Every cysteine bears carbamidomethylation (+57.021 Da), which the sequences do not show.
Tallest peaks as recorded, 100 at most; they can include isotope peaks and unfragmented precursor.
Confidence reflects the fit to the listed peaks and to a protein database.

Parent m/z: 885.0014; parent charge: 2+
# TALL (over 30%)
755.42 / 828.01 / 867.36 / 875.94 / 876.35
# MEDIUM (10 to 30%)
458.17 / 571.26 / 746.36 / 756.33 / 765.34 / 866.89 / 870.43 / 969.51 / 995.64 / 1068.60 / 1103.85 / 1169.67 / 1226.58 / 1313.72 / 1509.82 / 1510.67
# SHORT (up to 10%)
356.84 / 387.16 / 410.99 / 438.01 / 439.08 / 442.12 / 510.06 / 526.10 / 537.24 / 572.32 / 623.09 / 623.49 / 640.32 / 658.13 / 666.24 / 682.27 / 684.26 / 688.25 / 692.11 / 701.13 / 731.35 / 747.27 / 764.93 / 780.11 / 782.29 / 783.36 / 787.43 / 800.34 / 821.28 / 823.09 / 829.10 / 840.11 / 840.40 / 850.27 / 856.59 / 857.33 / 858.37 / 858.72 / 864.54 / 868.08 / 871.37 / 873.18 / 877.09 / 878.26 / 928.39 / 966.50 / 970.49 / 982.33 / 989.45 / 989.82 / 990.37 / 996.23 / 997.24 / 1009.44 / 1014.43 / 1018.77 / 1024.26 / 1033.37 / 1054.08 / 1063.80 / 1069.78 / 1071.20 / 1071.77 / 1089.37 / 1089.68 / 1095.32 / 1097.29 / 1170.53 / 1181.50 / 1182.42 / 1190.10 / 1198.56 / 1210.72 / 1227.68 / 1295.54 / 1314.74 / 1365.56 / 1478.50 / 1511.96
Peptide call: QMPVSGTVVDAILALVR, near certain
Chemical formula: C78H137N21O23S
Calculated monoisotopic mass: 1767.9917 Da
Precursor error: -1.9 ppm
Share of listed intensity explained: 51%
Backbone bonds with an ion: 11 of 16
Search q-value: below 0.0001
From protein: MoxR family ATPase (HLI17_18395, A0A7Y2R6F2)
Observed mass: 1767.988 Da
Identified fragments:
387.16  y_3
458.17  y_4
571.26  y_5
755.42  y_7
870.43  y_8
969.51  y_9
1068.60  y_10
1169.67  y_11
1226.58  y_12
1313.72  y_13
1509.82  y_15
800.34  b_8
1014.43  b_10
1198.56  b_12
746.36  y_15-H2O²⁺
526.10  b_5-NH3
684.26  b_7-NH3
782.29  b_8-H2O
1181.50  b_12-NH3
1365.56  b_14-NH3
875.94  precursor-H2O²⁺
756.33  y_7 iso1
970.49  y_9 iso1
1069.78  y_10 iso1
1182.42  b_12-NH3 iso1
1227.68  y_12 iso1
1314.74  y_13 iso1
1510.67  y_15 iso1

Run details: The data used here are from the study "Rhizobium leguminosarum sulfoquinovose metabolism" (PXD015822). Source organism: Rhizobium cf. leguminosarum. Sample details: material: whole cell lysate; treatment: sulfoquinovose. The enzyme used for digestion was trypsin. The peptide ions were fragmented by CID; the mass spectrometer was LTQ Orbitrap Elite. The fragment scans are low resolution (about ±0.5 m/z).